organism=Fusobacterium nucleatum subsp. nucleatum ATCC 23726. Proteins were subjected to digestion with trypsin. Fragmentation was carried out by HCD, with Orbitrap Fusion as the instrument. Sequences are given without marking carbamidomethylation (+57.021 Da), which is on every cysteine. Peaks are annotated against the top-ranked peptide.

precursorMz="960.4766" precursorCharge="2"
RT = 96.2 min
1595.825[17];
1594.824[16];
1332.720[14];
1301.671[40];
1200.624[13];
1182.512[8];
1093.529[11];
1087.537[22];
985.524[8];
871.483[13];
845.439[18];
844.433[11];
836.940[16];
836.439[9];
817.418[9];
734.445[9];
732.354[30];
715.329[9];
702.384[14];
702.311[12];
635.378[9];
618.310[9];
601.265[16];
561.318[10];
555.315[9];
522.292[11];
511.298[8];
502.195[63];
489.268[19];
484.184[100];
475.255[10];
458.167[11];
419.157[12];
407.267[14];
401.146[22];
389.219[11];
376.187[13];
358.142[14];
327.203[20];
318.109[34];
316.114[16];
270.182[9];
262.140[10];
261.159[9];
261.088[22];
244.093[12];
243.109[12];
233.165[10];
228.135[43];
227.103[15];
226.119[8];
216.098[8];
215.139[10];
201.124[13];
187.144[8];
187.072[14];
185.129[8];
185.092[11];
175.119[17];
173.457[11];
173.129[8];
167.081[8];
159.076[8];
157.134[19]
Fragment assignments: 262.140 -> y2 +DK; 489.268 -> y4 +NL; 618.310 -> y5 +E; 732.354 -> y6 +N; 845.439 -> y7 +I; 1087.537 -> y9 +NQ; 1200.624 -> y10 +L; 1301.671 -> y11 +T; 261.088 -> b2 +YN(-17.03); 318.109 -> b3 +G; 419.157 -> b4 +T; 715.329 -> y6-NH3; 401.146 -> b4-H2O; 502.195 -> b5-H2O; 601.265 -> b6-H2O; 702.311 -> b7-H2O
Likeliest peptide: YN(-17.03)GTTVTLNQINENLDK (prob. 0.70) / something else (prob. 0.30)
Observed mass: 1918.939 Da